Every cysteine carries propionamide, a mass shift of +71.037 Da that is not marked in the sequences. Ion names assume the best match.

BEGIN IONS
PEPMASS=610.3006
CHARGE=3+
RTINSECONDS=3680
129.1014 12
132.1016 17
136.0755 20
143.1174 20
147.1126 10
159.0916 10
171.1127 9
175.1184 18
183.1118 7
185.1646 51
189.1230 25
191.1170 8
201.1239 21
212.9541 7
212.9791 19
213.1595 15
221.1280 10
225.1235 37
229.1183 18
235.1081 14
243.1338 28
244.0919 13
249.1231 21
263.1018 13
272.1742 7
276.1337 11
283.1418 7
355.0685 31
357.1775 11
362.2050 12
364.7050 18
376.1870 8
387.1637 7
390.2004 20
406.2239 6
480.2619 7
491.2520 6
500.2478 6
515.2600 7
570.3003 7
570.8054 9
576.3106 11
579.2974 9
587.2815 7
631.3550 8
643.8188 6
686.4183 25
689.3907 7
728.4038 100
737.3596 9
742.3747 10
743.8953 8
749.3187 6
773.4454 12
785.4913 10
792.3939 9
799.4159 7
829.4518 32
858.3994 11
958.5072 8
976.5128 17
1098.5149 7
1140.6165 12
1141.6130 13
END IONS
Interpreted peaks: 132.1016 y_1 | 159.0916 imm W | 171.1127 y_2-H2O | 189.1230 y_2 | 201.1239 a_2 | 229.1183 b_2 | 357.1775 b_3 | 390.2004 y_7++ | 587.2815 y_10++ | 643.8188 y_11++ | 858.3994 y_14++
Possible identities: {"LDQWLEQHKEDFAGL": "near certain"}
Formula: C83H121N21O26; Precursor error: +0.4 ppm; Intensity explained: 16%; Cleavages seen: 8 of 14; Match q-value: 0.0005; Organism: Bos taurus; Order not shown by the fragments: E6-H8, K9-A13

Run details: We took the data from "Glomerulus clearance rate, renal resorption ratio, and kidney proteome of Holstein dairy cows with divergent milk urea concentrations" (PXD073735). The sample originates from Bos taurus. Sample details: strain: German Holstein; material: kidney cortex and medulla; medium: total mixed ration, 15% crude protein. Cleaved with trypsin. Instrument for these spectra: Q Exactive HF.